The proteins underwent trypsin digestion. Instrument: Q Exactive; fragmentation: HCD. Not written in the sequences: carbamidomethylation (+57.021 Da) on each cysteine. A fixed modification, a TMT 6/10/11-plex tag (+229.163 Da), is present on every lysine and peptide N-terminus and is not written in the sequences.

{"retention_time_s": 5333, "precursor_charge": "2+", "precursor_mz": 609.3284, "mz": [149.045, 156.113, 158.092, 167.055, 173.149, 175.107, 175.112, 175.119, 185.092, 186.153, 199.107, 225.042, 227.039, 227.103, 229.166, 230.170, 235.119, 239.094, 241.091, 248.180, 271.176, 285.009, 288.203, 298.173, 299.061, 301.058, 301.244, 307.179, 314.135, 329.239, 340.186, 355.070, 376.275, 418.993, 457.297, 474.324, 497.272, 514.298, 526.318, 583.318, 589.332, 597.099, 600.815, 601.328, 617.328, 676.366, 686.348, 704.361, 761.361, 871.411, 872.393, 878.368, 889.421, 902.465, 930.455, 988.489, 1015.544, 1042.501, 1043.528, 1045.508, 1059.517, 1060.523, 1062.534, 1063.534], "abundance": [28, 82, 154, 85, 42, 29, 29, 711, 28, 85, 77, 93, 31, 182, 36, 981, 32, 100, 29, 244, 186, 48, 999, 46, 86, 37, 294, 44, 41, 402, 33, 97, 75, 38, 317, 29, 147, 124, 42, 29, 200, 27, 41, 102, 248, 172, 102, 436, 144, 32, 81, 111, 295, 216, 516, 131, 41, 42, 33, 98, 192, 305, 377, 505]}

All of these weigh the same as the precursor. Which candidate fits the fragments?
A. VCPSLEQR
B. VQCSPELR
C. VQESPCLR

VQCSPELR, listed as B. Matched b and y ion counts: 4 for A, 11 for B and 8 for C.

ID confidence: very strong
Assigned peaks: 175.12: y1+, 288.20: y2+, 514.30: y4+, 601.33: y5+, 761.36: y6+, 889.42: y7+, 329.24: b1+, 457.30: b2+, 617.33: b3+, 704.36: b4+, 930.46: b6+, 158.09: y1-NH3+, 271.18: y2-NH3+, 497.27: y4-NH3+, 583.32: y5-H2O+, 871.41: y7-H2O+, 872.39: y7-NH3+, 686.35: b4-H2O+, 301.24: a1+, 589.33: a3+, 676.37: a4+, 902.47: a6+, 600.82: p-NH3++, 185.09: SP internal, 199.11: PE-CO internal, 227.10: PE internal, 314.14: SPE internal, 340.19: PEL internal, 230.17: whole tag